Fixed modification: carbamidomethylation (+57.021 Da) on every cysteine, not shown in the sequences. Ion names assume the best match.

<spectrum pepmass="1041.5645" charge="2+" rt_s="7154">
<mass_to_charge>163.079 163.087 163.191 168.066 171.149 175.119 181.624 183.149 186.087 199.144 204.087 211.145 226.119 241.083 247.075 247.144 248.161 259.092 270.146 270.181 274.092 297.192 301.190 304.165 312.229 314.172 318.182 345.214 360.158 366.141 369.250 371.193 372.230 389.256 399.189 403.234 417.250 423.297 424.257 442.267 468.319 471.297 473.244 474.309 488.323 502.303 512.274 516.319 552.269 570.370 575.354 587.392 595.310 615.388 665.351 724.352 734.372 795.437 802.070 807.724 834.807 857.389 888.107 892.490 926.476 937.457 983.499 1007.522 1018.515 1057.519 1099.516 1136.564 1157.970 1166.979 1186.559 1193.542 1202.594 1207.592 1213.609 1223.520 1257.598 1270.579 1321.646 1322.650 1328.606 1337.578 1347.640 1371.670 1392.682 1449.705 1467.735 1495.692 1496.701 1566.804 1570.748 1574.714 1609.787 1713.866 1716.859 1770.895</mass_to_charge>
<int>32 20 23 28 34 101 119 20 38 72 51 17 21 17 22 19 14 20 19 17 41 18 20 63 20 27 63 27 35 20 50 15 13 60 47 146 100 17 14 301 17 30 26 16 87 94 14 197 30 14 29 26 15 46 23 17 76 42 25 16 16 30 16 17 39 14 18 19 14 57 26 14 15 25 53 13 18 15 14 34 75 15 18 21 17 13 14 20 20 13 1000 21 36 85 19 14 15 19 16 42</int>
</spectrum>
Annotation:
175.119  y1 +R
488.323  y4 +TVL
575.354  y5 +S
795.437  y7 +GY
926.476  y8 +M
1057.519  y9 +M
1186.559  y10 +E
1257.598  y11 +A
1467.735  y13 +PL
734.372  y13(2+)
1566.804  y14 +V
1713.866  y15 +F
1770.895  y16 +G
199.144  b2 +VV
312.229  b3 +I
369.250  b4 +G
516.319  b5 +F
615.388  b6 +V
471.297  y4-17
171.149  a2
587.392  a6
183.149  internal PL-28
211.145  internal PL
247.144  internal FV
270.181  internal VIG
304.165  internal GFV
314.172  internal LAE
318.182  internal IGF
417.250  internal VIGF
Match: VVIGFVPLAEMMGYSTVLR - 0.99
Modifications: none; Theoretical neutral mass: 2081.1053 Da; Neutral mass: 2081.114 Da; Order not shown by the fragments: P7-L8, G13-Y14, T16-L18

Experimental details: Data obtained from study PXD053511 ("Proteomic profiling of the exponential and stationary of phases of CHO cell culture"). The sample analysed here came from Cricetulus griseus. A non-antibody-producing CHO-K1GS cell line was grown in shake flasks to compare the proteome of exponential and stationary growth phases. Cells were harvested at 96 h (exponential, n = 4 flasks) and at 168 h (stationary, n = 4 flasks) after seeding. Conditions of this sample: strain: CHO-K1GS (non-antibody producing); material: cell pellet; medium: CD FortiCHO with 4 mM L-glutamine; treatment: cycloheximide before harvest; dose: 100 µg/ml for 5 min; time: 96 h (exponential phase). The proteins were cleaved with trypsin. Fragmentation: HCD; instrument: Orbitrap Eclipse.